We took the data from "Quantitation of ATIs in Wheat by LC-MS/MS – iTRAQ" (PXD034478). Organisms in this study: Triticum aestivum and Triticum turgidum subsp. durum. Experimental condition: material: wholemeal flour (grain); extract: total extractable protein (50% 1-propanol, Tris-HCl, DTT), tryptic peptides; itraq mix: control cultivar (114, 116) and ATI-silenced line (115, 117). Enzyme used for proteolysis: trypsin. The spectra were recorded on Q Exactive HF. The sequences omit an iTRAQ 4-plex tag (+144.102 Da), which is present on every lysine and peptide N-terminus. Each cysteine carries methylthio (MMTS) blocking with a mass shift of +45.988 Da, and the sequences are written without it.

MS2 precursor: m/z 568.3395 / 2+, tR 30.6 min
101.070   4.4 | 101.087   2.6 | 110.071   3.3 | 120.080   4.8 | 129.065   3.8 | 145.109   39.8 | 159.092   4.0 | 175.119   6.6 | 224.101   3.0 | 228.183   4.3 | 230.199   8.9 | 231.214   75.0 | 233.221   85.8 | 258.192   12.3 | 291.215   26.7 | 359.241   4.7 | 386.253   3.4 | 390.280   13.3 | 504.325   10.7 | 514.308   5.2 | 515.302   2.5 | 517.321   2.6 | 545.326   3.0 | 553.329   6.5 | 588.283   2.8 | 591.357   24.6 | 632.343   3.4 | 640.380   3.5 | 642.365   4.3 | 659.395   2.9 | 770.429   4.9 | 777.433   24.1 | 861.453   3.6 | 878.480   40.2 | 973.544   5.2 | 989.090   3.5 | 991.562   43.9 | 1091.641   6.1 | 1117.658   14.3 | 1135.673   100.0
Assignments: 291.215 is y1, 390.280 is y2, 504.325 is y3, 591.357 is y4, 777.433 is y5, 878.480 is y6, 258.192 is b1, 359.241 is b2, 545.326 is b3, 632.343 is b4, 861.453 is y6-NH3, 230.199 is a1, 517.321 is a3, 1135.673 is p, 159.092 is imm W, 145.109 is cleaved tag
Peptide matches:
  LTWSNVK [0.99]
Modified residues: only the fixed ones
Elemental formula: C47[13C]6H86N12[15N]2O13
Calculated mass: 1134.6641 Da
Error: +0.3 ppm
Share of listed intensity explained: 52%
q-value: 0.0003
Observed mass: 1134.664 Da
Order not shown by the fragments: none